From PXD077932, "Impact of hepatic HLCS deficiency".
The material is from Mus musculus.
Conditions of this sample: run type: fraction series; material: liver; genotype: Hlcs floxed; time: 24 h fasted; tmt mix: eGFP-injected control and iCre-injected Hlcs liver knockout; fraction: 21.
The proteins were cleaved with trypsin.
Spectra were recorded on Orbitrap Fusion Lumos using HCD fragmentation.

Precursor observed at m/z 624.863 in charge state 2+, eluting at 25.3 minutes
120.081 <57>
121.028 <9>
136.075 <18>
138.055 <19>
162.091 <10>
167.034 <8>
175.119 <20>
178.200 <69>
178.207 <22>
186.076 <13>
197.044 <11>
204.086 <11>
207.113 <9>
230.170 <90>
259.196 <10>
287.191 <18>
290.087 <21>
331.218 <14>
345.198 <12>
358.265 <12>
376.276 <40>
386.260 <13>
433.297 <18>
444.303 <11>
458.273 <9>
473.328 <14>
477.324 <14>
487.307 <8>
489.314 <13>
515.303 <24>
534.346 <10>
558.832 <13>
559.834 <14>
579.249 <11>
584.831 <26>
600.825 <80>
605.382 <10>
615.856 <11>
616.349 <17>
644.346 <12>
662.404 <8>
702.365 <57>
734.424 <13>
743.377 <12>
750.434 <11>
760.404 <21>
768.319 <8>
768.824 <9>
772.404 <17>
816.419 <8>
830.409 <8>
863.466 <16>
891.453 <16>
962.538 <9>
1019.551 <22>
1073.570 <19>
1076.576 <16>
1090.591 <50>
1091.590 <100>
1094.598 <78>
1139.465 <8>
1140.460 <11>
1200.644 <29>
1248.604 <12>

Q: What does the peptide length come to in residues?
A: 7 residues.

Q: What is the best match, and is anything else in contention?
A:
1. (+229.16)-GVEEQTK(+229.16), almost certain

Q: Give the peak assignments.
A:
y1: 376.276
y2: 477.324
y3: 605.382
y4: 734.424
y5: 863.466
y6: 962.538
b1: 287.191
b2: 386.260
b3: 515.303
b4: 644.346
b5: 772.404
a1: 259.196
a2: 358.265
a3: 487.307
parent-H2O++: 615.856
parent-NH3++: 616.349
intact tag: 230.170